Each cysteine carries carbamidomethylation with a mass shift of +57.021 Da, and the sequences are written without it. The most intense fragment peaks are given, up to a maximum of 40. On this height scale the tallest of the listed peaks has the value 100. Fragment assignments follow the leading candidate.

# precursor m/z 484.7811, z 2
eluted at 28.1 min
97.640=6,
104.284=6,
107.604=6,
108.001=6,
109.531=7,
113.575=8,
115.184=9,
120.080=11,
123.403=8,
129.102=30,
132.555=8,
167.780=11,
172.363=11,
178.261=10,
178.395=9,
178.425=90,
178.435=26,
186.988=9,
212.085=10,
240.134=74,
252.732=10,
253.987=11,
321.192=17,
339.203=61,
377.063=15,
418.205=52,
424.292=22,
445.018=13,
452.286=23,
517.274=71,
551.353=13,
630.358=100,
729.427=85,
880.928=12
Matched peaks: {"y3 +NER": 418.205, "y4 +V": 517.274, "y5 +L": 630.358, "y6 +V": 729.427, "b2 +[-17.0265]-QK": 240.134, "b3 +V": 339.203, "b4 +L": 452.286, "b5 +V": 551.353, "b3-H2O": 321.192, "a4": 424.292}
Proposed peptide: [-17.0265]-QKVLVNER
Estimated probability: 98%
PTMs: cyclisation to pyroglutamate on the N-terminus
Monoisotopic mass: 967.5451 Da
Bonds covered: 4 of 7
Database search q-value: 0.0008
Protein: Haptoglobin-related protein (HPR, P00739)
Position in protein: 196-203
Protein's organism: Homo sapiens
Order taken from the database: Q1-K2, N6-R8

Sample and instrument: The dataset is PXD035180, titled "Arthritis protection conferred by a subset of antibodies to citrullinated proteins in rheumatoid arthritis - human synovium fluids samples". The material is from Homo sapiens. Synovial fluid from rheumatoid arthritis patients was subjected to immunoprecipitation with monoclonal anti-citrullinated protein antibodies (E4, L2, and the non-citrulline-binding mutant E4m) to identify captured proteins. Experimental condition: material: synovial fluid, immunoprecipitated; clinical group: rheumatoid arthritis. Digested with trypsin. Note that the data were acquired on Orbitrap Fusion Lumos with HCD fragmentation.